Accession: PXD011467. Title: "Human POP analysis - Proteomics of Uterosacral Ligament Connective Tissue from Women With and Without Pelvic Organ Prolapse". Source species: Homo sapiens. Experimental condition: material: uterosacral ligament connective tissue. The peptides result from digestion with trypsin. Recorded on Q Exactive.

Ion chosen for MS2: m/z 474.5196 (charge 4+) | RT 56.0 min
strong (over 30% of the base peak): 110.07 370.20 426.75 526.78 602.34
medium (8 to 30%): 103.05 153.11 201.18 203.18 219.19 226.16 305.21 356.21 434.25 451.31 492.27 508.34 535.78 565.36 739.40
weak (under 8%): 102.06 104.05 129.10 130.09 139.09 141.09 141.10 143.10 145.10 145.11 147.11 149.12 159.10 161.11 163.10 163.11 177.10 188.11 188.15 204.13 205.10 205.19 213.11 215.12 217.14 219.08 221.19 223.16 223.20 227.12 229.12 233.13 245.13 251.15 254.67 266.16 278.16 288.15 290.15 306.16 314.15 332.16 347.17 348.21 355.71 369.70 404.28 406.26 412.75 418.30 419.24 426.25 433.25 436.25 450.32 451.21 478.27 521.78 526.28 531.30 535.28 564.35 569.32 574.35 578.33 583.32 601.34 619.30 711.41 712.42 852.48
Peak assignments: 451.31 = y1, 226.16 = y1++, 508.34 = y2, 254.67 = y2++, 565.36 = y3, 712.42 = y4, 434.25 = b1, 531.30 = b2, 602.34 = b3, 739.40 = b4, 370.20 = b4++, 852.48 = b5, 426.75 = b5++, 492.27 = b6++, 535.78 = b7++, 526.78 = b7-H2O++, 583.32 = b8-H2O++, 406.26 = a1, 574.35 = a3, 711.41 = a4, 177.10 = int FG-CO, 205.10 = int FG, 217.14 = int LM-CO, 219.08 = int MS, 223.16 = int HL-CO, 245.13 = int LM, 251.15 = int HL, 306.16 = int PAH, 314.15 = int LMS-H2O, 332.16 = int LMS, 419.24 = int PAHL, 102.06 = imm E, 104.05 = imm M, 110.07 = imm H, 305.21 = tag ion
Suggested sequence: (itraq8)-EPAHLMSLFGGK(itraq8)
ID confidence: confident
Next best: n/a
PTMs: an iTRAQ 8-plex tag on the N-terminus and an iTRAQ 8-plex tag on K12; Molecular formula: C72[13C]14H139N21[15N]2O22S; Monoisotopic mass: 1894.0596 Da; Error: -5.4 ppm; Explained intensity: 68%; Observed mass: 1894.049 Da